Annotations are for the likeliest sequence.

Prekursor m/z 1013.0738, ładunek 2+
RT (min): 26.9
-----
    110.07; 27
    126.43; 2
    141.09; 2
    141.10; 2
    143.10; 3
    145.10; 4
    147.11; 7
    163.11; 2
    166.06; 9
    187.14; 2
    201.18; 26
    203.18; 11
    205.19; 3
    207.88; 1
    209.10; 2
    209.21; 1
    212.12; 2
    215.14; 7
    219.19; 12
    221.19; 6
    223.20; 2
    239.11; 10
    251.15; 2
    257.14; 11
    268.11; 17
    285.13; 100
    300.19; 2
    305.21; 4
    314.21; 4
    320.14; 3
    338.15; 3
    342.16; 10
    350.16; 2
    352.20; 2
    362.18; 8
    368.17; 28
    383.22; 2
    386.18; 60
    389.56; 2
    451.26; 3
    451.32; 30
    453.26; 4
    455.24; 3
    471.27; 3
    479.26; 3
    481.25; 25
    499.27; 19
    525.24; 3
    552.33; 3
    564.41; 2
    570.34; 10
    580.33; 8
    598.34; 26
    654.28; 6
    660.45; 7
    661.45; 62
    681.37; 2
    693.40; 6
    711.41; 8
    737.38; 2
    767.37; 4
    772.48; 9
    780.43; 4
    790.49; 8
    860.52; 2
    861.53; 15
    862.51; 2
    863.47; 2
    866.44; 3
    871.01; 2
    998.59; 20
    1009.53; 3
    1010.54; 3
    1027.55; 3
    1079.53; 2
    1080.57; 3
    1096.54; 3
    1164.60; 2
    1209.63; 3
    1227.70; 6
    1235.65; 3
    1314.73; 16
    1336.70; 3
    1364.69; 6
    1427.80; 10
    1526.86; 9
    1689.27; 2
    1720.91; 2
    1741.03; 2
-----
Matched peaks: imm H (110.07); TI-CO internal (187.14); TI internal (215.14); HT internal (239.11); a2 (257.14); b2 (285.13); VIS internal (300.19); TIV internal (314.21); HAE-H2O internal (320.14); HAE internal (338.15); HTI internal (352.20); b3-H2O (368.17); b3 (386.18); HTIV internal (451.26); y1 (451.32); a4 (471.27); b4-H2O (481.25); b4 (499.27); y2 (564.41); a5 (570.34); b5-H2O (580.33); b5 (598.34); y3 (661.45); b6-H2O (693.40); b6 (711.41); y4-H2O (772.48); b7-H2O (780.43); y4 (790.49); y5 (861.53); y13-NH3++ (862.51); y13++ (871.01); y6 (998.59); b9-H2O (1009.53); b9-NH3 (1010.54); b9 (1027.55); b10 (1164.60); y8 (1227.70); b11 (1235.65); y9 (1314.73); a12 (1336.70); b12 (1364.69); y10 (1427.80); y11 (1526.86); y13 (1741.03)
Possible sequences:
1. FHTIVISTQHAEPLK[iTRAQ8plex] (prob. 0.99)
Modifications: an iTRAQ 8-plex tag on K15
Elemental formula: C86[13C]7H149N24[15N]O25
Theoretical neutral mass: 2024.1362 Da
Mass error: -1.5 ppm
Explained intensity: 74%
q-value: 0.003
Observed mass: 2024.133 Da
Order taken from the database: F1-H2, T8-Q9

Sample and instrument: Sample organism: Prorocentrum donghaiense. The study asks how temperature changes the proteome of the marine dinoflagellate Prorocentrum donghaiense. Cultures were acclimated semi-continuously at 19, 22, 25 and 28 °C, and two biological replicates per temperature were combined in one iTRAQ 8-plex set that was fractionated before LC-MS/MS. Recorded for this sample: material: cells; medium: K medium in filtered seawater (30 psu); itraq mix: 19, 22, 25 and 28 °C, two biological replicates each. The proteins were cleaved with trypsin. Instrument: Q Exactive (fragmentation by HCD).